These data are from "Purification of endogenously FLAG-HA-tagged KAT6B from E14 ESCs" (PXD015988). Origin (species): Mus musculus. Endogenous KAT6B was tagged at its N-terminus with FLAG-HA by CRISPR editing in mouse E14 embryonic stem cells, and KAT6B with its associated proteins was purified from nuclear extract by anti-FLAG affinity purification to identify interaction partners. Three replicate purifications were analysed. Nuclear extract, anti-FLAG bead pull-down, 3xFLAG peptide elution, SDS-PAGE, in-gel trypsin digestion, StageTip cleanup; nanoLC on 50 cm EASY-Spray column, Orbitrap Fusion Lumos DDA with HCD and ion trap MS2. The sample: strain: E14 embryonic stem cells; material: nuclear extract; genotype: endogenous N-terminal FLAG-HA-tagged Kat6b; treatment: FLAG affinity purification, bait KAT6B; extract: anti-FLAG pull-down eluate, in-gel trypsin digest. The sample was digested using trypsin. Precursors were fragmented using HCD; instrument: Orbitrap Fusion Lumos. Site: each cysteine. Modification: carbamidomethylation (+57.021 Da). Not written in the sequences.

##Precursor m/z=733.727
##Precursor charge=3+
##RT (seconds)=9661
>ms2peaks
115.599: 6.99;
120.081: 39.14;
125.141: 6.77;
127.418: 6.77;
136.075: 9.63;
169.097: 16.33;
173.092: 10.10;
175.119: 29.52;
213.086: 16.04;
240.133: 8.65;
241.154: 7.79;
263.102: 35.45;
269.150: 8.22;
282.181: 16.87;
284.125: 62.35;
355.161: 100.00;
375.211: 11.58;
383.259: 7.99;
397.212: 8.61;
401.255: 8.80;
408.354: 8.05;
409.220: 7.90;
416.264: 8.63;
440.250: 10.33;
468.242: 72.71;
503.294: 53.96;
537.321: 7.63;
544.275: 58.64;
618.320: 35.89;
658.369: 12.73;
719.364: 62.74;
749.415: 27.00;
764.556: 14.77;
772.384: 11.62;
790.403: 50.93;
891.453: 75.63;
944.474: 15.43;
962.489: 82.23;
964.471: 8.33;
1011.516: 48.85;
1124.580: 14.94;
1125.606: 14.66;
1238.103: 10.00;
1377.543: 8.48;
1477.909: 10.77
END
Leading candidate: DPAALPALFDLLATATDSQIR - 0.99
PTMs: none | Formula: C98H159N25O32 | Intensity explained: 84% | Cleavages seen: 15 of 20 | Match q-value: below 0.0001 | From protein: Importin-4 (Ipo4, Q8VI75) | Position in protein: 34-54 | Neutral mass: 2198.159 Da | Residues the ladder does not order: D1-P2, P6-L8, F9-D10, Q19-I20
Labelled peaks:
b4 355.161
y9 962.489
y8 891.453
b5 468.242
y6 719.364
b3 284.125
PALFD internal 544.275
y4 503.294
y7 790.403
b10 1011.516
immonium F 120.081
y5 618.320
FD internal 263.102
y1 175.119
b8 749.415
ALP internal 282.181
PA internal 169.097
b2 213.086
y9-H2O 944.474
b11 1124.580
y7-H2O 772.384
a5 440.250
AT internal 173.092
PAA internal 240.133
y3 416.264